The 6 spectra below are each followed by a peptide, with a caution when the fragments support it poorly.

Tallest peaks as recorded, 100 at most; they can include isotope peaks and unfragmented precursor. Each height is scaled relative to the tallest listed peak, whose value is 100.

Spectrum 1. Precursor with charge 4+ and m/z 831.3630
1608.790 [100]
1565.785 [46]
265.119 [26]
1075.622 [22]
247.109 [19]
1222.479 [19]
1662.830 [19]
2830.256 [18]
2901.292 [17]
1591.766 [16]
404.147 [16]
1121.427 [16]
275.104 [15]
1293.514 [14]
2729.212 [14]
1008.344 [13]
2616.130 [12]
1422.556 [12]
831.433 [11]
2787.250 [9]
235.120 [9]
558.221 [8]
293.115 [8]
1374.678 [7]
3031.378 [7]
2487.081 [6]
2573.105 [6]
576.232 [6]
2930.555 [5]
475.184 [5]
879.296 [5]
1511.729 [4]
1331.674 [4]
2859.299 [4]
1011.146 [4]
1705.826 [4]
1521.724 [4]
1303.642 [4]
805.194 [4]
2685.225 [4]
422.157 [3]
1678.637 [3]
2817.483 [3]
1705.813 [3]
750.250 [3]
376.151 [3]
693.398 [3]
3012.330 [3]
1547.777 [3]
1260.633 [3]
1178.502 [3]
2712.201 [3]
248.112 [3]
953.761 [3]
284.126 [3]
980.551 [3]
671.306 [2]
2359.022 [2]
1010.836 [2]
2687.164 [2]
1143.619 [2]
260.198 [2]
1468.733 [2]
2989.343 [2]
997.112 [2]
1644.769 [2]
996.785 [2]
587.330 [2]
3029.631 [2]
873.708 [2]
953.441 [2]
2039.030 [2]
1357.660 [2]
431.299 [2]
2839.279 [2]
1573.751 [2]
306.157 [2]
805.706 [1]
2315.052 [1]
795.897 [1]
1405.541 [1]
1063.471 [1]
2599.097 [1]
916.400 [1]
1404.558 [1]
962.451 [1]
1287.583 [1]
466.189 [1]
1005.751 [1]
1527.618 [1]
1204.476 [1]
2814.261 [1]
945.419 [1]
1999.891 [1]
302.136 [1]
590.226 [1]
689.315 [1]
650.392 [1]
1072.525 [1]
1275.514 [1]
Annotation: 235.120 (int. PH); 260.198 (y2); 265.119 (a2); 275.104 (b2-18); 284.126 (int. EAT-18); 293.115 (b2); 302.136 (int. EAT); 306.157 (int. PHA); 404.147 (b3-18); 422.157 (b3); 431.299 (y3); 466.189 (int. PHAC(cam)); 475.184 (b4-18); 576.232 (b5-18); 689.315 (b6-18); 693.398 (y5); 795.897 (y13-18^2+); 980.551 (y8); 1143.619 (y9); 1303.642 (y10); 1357.660 (y11-17); 1374.678 (y11); 1511.729 (y12); 1591.766 (y13-17); 1608.790 (y13); 1705.813 (y14-18); 2487.081 (y20); 2599.097 (y21-17); 2616.130 (y21); 2712.201 (y22-17); 2729.212 (y22); 2830.256 (y23); 2901.292 (y24); 3012.330 (y25-18)
Best candidate: EYEATLEEC(cam)C(cam)AKDDPHAC(cam)YSTVFDK(carb)LK (confidence 85%)
Mods: carbamidomethylation on C9, carbamidomethylation on C10, carbamidomethylation on C18 and carbamylation on K25; Monoisotopic mass: 3321.4264 Da

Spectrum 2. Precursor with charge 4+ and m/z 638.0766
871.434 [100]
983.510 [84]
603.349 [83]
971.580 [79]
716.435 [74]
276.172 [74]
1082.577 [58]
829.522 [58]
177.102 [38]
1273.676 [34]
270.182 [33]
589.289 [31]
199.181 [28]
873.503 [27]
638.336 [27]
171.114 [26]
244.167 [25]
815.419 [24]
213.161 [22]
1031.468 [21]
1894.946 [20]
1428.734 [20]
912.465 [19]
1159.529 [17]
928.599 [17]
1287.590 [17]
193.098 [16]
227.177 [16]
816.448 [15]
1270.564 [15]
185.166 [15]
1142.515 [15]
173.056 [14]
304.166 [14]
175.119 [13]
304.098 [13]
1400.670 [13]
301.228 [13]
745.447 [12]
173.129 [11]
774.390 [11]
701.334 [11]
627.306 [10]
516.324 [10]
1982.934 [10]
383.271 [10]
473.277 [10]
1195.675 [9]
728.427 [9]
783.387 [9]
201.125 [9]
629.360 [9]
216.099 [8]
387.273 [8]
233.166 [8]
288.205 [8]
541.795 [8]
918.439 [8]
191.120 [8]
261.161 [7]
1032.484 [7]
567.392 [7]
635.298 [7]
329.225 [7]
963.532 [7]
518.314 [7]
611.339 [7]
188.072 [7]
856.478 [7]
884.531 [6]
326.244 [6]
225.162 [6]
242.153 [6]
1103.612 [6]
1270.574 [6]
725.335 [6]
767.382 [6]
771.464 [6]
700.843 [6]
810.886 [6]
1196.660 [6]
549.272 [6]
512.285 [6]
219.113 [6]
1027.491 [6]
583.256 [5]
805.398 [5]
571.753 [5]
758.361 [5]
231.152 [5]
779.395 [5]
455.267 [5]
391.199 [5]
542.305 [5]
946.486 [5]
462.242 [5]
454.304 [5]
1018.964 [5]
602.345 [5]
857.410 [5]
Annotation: no ion series assigned
Best candidate: none found

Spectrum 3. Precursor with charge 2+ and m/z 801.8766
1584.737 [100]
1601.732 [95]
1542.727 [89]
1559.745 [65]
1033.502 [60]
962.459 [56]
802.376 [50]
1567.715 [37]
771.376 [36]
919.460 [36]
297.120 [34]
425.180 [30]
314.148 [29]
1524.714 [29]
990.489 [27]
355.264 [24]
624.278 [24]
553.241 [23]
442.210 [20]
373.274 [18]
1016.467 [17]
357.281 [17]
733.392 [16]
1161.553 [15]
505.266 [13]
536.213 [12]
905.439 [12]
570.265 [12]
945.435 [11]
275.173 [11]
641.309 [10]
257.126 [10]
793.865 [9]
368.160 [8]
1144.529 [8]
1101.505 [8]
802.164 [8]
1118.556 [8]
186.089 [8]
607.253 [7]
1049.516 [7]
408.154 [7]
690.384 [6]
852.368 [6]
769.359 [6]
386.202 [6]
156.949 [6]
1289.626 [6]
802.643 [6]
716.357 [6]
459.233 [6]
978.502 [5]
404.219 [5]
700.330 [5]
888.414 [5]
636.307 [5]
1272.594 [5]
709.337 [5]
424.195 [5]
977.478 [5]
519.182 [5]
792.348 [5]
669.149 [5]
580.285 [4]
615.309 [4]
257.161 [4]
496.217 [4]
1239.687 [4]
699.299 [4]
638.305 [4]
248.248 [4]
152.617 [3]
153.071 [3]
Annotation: 186.089 (b2); 257.126 (int. QAG); 257.161 (y2-18); 275.173 (y2); 297.120 (b3-17); 314.148 (b3); 386.202 (y3-18); 404.219 (y3); 424.195 (b4-18); 425.180 (b4-17); 442.210 (b4); 505.266 (y4); 553.241 (b5-17); 570.265 (b5); 624.278 (b6-17); 636.307 (y12-18^2+); 641.309 (b6); 700.330 (y13-18^2+); 709.337 (y13^2+); 716.357 (y6-17); 733.392 (y6); 852.368 (b9-18); 888.414 (y8-17); 905.439 (y8); 945.435 (y9-17); 962.459 (y9); 1016.467 (y10-17); 1033.502 (y10); 1144.529 (y11-17); 1161.553 (y11); 1272.594 (y12-17); 1289.626 (y12)
Best candidate: QGQQQAGGDGK(carb)TEQK (confidence 90%)
Mods: carbamylation on K11; Monoisotopic mass: 1601.7394 Da

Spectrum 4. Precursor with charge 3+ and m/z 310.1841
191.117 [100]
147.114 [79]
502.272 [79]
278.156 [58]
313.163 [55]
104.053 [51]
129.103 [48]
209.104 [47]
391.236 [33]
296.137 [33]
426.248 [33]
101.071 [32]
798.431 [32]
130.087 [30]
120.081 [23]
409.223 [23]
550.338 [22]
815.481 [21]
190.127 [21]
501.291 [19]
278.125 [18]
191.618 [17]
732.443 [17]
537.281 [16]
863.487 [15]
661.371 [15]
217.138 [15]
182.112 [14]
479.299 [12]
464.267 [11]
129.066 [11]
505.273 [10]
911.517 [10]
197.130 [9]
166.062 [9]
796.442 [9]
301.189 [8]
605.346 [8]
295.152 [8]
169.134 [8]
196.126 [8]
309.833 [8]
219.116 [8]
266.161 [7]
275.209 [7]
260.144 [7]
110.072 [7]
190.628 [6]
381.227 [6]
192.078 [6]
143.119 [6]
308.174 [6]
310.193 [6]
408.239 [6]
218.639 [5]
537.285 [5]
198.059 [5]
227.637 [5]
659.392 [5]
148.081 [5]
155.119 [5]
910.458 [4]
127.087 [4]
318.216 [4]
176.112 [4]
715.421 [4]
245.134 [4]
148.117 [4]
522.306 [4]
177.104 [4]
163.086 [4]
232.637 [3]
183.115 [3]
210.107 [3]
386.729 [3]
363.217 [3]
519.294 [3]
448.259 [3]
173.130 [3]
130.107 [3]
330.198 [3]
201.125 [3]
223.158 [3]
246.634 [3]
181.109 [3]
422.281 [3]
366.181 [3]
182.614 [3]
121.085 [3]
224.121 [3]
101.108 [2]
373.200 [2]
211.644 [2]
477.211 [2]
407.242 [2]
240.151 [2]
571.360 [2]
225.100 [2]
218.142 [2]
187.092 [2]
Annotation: 101.108 (immonium K); 110.072 (immonium H); 120.081 (immonium F); 121.085 (immonium F M+1); 129.103 (y1-18); 130.087 (y1-17); 130.107 (y1-18 M+1); 147.114 (y1); 148.117 (y1 M+1); 223.158 (a2); 232.637 (b5^2+); 301.189 (y2-17); 308.174 (b3); 318.216 (y2); 407.242 (b4); 448.259 (y3-17); 464.267 (b5); 522.306 (y4); 661.371 (y6-17); 798.431 (y7-17)
Best candidate: IHGVGFK(carb)K (confidence 90%)
Mods: carbamylation on K7; Monoisotopic mass: 927.5290 Da

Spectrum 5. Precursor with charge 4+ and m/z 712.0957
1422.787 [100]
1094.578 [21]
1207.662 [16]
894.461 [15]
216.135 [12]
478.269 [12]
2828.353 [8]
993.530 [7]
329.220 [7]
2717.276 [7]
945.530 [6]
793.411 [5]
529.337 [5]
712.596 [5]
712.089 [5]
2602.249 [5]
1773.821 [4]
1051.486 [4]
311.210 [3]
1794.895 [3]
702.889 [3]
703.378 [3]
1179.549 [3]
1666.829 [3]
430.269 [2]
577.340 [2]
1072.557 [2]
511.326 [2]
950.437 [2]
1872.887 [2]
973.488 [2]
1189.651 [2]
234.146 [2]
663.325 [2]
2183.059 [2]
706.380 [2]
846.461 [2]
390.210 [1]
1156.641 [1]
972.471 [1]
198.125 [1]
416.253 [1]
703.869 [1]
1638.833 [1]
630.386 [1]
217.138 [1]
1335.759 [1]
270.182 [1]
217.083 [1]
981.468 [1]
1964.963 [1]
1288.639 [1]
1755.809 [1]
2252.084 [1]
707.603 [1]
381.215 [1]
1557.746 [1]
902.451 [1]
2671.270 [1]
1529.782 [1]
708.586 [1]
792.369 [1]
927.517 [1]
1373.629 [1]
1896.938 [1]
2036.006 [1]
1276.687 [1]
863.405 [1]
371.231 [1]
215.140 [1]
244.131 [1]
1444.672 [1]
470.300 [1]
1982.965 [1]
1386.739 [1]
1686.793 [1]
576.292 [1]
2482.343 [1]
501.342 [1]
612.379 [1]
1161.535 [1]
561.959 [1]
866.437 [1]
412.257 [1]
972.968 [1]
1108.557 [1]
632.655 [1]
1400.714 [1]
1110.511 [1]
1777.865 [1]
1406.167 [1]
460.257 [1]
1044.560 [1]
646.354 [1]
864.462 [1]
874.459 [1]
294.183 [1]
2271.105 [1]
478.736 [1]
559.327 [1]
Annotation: 216.135 (a2); 217.138 (a2 M+1); 244.131 (b2); 390.210 (y4); 478.736 (b8-17^2+); 576.292 (y5); 632.655 (b17^3+); 663.325 (y6); 707.603 (prec-18^4+); 792.369 (y7); 863.405 (y8); 874.459 (a7); 902.451 (b7); 950.437 (y9); 972.471 (y19^2+); 972.968 (y19^2+ M+1); 973.488 (b8); 1044.560 (a9); 1051.486 (y10); 1072.557 (b9); 1161.535 (y11-18); 1179.549 (y11); 1288.639 (b11); 1373.629 (y13); 1444.672 (y14); 1529.782 (b14); 1557.746 (y15); 1638.833 (a15); 1666.829 (b15); 1686.793 (y16); 1755.809 (y17-18); 1773.821 (y17); 1777.865 (b16-17); 1794.895 (b16); 1872.887 (y18); 1964.963 (b18-18); 1982.965 (b18); 2036.006 (b19-18); 2183.059 (b20); 2252.084 (b21-18); 2602.249 (y24); 2671.270 (b25); 2717.276 (y25)
Best candidate: KN(deam)NRQPYAVSELAGHQTSAESWGTGR (confidence 55%); KNN(deam)RQPYAVSELAGHQTSAESWGTGR (confidence 30%)
The peaks do not settle the modification site.

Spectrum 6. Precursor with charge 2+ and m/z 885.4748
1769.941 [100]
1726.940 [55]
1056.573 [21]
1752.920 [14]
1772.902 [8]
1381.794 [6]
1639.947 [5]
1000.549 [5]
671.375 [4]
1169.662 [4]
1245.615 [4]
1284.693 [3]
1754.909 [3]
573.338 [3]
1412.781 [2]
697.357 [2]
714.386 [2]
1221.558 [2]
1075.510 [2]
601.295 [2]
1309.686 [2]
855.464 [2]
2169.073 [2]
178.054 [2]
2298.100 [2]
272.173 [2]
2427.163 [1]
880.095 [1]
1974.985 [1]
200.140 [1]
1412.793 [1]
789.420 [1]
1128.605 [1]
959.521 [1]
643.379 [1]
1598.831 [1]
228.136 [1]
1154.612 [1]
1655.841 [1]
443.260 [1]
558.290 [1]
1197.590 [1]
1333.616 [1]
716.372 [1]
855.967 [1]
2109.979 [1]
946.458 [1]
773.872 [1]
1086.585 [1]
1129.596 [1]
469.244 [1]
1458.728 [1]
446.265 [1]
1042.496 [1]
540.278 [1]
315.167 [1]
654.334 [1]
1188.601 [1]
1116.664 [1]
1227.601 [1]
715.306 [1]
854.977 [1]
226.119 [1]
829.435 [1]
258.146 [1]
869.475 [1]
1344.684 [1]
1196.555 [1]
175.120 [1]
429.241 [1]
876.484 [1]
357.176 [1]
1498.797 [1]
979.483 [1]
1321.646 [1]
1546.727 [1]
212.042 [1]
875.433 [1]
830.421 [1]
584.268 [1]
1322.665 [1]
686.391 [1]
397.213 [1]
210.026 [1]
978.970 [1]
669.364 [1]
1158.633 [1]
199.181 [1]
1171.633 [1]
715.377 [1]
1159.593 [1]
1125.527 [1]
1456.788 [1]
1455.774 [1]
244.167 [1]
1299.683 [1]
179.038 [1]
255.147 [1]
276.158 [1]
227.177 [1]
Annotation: 175.120 (y1); 255.147 (y2-17); 272.173 (y2); 469.244 (b4-17); 573.338 (y5); 584.268 (b5-17); 601.295 (b5); 686.391 (a6); 697.357 (b6-17); 714.386 (b6); 789.420 (y7); 876.484 (prec-18^2+); 959.521 (y9); 1056.573 (y10); 1169.662 (y11); 1284.693 (y12); 1412.781 (y13); 1498.797 (b14); 1598.831 (y15); 1769.941 (prec)
Best candidate: K(carb)GEKDIPGLTDTTVPR (confidence 35%)

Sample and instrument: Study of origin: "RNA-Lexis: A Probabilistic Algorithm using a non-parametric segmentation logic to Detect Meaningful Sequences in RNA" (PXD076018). The biological source of the sample is Homo sapiens. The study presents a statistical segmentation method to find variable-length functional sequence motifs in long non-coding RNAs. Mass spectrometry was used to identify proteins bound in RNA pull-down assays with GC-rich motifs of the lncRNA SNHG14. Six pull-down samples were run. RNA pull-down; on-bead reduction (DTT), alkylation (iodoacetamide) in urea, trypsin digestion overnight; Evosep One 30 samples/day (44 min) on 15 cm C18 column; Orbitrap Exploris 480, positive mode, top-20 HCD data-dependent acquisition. The digestion used trypsin. Data acquired on Orbitrap Exploris 480. The software merged each recognised isotope cluster into one peak at charge 1.